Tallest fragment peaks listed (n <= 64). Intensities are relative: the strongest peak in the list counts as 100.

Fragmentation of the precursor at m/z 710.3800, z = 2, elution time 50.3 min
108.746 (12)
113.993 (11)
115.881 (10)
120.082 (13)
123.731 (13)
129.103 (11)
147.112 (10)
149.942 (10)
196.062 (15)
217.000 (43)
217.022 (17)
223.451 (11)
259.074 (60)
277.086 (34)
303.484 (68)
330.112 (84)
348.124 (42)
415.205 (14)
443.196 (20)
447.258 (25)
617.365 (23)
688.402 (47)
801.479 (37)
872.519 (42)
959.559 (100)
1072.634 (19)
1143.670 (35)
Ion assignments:
147.112  y1
447.258  y5
617.365  y7
688.402  y8
801.479  y9
872.519  y10
959.559  y11
1072.634  y12
1143.670  y13
277.086  b2
348.124  b3
129.103  y1-H2O
259.074  b2-H2O
330.112  b3-H2O
443.196  b4-H2O
Candidate: EM(+15.99)ALSAIAAVSAAAK [0.99]
Molecular formula: C60H106N16O21S
Monoisotopic mass: 1418.7439 Da
Precursor mass error: +1.1 ppm
Bonds covered: 9 of 14
Neutral mass: 1418.745 Da
Order not fixed by the main ion series: E1-M2, A9-V10, S11-A14

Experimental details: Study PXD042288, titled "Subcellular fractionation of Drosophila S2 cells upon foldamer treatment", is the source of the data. Origin (species): Drosophila melanogaster. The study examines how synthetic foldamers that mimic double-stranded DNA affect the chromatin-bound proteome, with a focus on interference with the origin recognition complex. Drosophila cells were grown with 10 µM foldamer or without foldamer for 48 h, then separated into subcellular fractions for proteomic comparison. Recorded for this sample: material: cultured cells; medium: Schneider's Drosophila medium; time: 48 h. Digestion enzyme: trypsin. Instrument: Q Exactive HF (fragmentation by HCD).